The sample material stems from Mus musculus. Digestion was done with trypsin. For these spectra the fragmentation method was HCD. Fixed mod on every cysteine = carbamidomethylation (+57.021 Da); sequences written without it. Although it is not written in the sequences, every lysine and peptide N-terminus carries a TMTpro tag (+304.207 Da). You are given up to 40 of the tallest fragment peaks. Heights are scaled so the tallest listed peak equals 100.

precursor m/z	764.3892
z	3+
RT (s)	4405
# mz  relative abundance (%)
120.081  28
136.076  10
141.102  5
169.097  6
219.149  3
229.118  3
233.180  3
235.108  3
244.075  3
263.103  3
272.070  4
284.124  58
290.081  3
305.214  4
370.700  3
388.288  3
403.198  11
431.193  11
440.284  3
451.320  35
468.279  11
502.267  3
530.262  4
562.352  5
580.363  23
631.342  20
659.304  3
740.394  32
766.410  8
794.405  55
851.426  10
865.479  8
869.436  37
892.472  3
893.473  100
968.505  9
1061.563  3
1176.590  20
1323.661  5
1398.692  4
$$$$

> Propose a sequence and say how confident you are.
* YYYVPADFVECEK (99%)

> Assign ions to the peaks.
* 451.32 = y_1
* 580.36 = y_2
* 740.39 = y_3
* 370.70 = y_3(2+)
* 869.44 = y_4
* 968.51 = y_5
* 1398.69 = y_9
* 468.28 = b_1
* 631.34 = b_2
* 794.41 = b_3
* 893.47 = b_4
* 1061.56 = b_6
* 1176.59 = b_7
* 1323.66 = b_8
* 562.35 = y_2-H2O
* 851.43 = y_4-H2O
* 440.28 = a_1
* 766.41 = a_3
* 865.48 = a_4
* 141.10 = int PA-CO
* 169.10 = int PA
* 229.12 = int VE
* 235.11 = int DF-CO
* 263.10 = int DF
* 272.07 = int EC-H2O
* 284.12 = int PAD
* 290.08 = int EC
* 431.19 = int PADF
* 530.26 = int PADFV
* 659.30 = int PADFVE
* 120.08 = imm. F
* 136.08 = imm. Y
* 305.21 = tag ion

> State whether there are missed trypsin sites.
Count: 0.